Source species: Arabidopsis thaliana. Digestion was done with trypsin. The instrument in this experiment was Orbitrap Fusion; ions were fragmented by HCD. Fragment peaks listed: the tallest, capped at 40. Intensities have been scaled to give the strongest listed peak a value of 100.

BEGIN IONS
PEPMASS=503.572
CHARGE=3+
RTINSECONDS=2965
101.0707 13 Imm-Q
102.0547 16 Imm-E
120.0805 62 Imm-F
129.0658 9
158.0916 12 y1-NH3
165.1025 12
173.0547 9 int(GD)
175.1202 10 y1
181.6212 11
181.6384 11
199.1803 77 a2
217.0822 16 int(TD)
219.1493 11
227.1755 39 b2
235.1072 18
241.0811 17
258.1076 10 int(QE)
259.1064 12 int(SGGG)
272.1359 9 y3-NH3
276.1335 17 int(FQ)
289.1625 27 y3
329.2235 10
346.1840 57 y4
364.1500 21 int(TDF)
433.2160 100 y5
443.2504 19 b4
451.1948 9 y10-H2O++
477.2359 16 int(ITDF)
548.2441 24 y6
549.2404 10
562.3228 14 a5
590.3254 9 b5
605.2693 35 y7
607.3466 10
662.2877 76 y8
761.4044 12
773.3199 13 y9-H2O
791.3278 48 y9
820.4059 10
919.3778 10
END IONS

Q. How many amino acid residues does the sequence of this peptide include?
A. Number of residues: 15.

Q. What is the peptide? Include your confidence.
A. LITDFQEGGDSGGGR 0.99

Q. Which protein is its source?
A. DExH-box ATP-dependent RNA helicase DExH12 (BRR2A, Q9SYP1), residues 186 to 200 (other genes whose proteins hold it: 3).

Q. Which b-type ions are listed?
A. b2, b4 and b5.

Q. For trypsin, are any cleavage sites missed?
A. The peptide contains none.

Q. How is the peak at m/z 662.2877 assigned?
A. m/z: 662.2877 | Ion: y8 | Description: the last 8 residues (GGDSGGGR), charge 1+